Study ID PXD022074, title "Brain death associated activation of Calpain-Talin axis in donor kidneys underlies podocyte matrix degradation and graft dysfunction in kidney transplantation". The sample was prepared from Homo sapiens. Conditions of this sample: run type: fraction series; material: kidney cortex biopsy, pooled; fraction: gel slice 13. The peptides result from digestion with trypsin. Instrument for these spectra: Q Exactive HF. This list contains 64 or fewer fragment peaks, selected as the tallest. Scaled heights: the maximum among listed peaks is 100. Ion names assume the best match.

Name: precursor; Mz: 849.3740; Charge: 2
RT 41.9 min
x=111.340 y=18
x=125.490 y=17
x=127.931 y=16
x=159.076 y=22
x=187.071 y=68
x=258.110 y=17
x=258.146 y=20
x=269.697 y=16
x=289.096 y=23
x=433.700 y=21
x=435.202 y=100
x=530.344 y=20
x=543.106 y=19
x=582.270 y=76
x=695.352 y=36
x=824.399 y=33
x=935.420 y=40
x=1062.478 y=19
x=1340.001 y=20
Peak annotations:
a2 159.076
b2 187.071
internal EQ 258.110
y2-NH3 258.146
internal C[Carbamidomethyl]Q 289.096
y3 435.202
y4 582.270
y5 695.352
y6 824.399
y7-NH3 935.420
Peptide call: DATSNEQQELFC[Carbamidomethyl]QK (prob. 90%)
Formula: C69H108N20O28S; Calculated monoisotopic mass: 1696.7363 Da; Intensity explained: 72%; Bonds covered: 5 of 13; Protein: Serine/threonine-protein phosphatase 2A 56 kDa regulatory subunit alpha isoform (PPP2R5A, Q15172); Residues: 61-74; Neutral mass: 1696.733 Da; Order not fixed by the main ion series: D1-A2, T3-Q8, C12-K14